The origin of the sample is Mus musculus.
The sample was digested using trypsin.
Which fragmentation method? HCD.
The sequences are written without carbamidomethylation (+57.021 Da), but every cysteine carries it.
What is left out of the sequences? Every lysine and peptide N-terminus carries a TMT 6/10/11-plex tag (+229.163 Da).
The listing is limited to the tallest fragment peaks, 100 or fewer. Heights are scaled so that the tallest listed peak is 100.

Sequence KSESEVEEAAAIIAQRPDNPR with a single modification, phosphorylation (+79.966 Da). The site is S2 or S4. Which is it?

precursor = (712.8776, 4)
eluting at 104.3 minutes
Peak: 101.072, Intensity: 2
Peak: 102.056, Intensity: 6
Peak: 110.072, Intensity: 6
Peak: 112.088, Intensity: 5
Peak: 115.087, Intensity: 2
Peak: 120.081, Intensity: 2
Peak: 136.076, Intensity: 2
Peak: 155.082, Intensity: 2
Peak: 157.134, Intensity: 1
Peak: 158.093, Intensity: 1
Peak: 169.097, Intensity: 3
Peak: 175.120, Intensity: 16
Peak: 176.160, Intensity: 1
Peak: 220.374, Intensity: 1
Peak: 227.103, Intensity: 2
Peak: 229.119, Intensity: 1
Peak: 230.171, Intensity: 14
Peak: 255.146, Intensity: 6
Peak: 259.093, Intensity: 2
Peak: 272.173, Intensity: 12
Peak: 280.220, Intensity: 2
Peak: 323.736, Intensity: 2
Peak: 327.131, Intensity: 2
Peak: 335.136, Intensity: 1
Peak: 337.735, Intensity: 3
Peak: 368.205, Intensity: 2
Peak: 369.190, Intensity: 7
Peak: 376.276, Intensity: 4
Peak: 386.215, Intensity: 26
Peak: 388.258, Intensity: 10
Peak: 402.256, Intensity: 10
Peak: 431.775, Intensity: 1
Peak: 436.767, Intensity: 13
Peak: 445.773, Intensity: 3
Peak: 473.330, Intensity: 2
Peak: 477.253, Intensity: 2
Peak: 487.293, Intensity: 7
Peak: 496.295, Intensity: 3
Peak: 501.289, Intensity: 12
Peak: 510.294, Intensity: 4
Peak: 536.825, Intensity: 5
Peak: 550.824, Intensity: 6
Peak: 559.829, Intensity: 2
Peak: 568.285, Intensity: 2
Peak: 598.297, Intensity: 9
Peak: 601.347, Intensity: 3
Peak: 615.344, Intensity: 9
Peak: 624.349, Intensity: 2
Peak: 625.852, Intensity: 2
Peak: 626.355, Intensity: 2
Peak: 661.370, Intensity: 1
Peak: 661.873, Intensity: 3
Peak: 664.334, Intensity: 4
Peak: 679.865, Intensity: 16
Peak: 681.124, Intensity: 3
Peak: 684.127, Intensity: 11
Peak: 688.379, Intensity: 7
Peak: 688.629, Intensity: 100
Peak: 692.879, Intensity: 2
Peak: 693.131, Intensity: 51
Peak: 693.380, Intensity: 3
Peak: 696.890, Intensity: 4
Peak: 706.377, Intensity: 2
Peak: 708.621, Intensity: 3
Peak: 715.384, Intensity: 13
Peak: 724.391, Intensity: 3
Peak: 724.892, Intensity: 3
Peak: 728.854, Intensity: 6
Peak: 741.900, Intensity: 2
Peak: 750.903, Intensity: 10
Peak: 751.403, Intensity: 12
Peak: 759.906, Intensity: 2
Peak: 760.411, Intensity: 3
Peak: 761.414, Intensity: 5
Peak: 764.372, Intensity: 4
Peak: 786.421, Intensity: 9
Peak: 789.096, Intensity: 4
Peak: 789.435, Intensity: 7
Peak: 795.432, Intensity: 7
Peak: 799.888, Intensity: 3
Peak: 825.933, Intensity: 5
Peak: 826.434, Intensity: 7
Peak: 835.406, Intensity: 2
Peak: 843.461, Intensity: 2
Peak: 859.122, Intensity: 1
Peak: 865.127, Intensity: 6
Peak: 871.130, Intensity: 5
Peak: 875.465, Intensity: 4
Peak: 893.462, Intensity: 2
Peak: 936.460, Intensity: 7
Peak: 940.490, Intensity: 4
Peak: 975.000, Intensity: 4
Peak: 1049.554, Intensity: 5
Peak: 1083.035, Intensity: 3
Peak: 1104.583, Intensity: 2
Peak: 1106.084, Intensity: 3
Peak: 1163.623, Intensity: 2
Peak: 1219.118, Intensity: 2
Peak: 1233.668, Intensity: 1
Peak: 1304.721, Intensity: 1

b2 2+ at 337.735 and b3 2+ at 402.256 can be matched with the modification on S4, but not with it on S2. Answer: S4 (KSES[+79.9663]EVEEAAAIIAQRPDNPR).

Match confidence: good
Fragment assignments: [(101.07, "Imm-Q"), (102.06, "Imm-E"), (112.09, "Imm-R-NH3"), (158.09, "y1-NH3"), (175.12, "y1"), (229.12, "int EV"), (230.17, "tag ion"), (255.15, "y2-NH3"), (259.09, "int EE"), (272.17, "y2"), (327.13, "int PDN"), (337.74, "b2 2+"), (368.21, "y3-H2O"), (369.19, "y3-NH3"), (386.22, "y3"), (402.26, "b3 2+"), (436.77, "b4-H3PO4 2+"), (477.25, "y8 2+"), (501.29, "b5-H3PO4 2+"), (550.82, "b6-H3PO4 2+"), (598.30, "y5"), (615.34, "b7-H3PO4 2+"), (625.85, "y11 2+"), (626.36, "y11 2+ isotope"), (661.37, "y12 2+"), (664.33, "b7 2+"), (679.87, "b8-H3PO4 2+"), (688.38, "precursor-H3PO4 4+"), (696.89, "y13 2+"), (708.62, "precursor-NH3 4+"), (715.38, "b9-H3PO4 2+"), (728.85, "b8 2+"), (750.90, "b10-H3PO4 2+"), (751.40, "b10-H3PO4 2+ isotope"), (761.41, "y14 2+"), (764.37, "b9 2+"), (786.42, "b11-H3PO4 2+"), (799.89, "b10 2+"), (825.93, "y15 2+"), (826.43, "y15 2+ isotope"), (835.41, "b11 2+"), (875.47, "y16 2+"), (936.46, "y8-NH3"), (975.00, "b14-H2O 2+"), (1049.55, "y9-NH3"), (1233.67, "y11-NH3"), (1304.72, "y12-NH3")]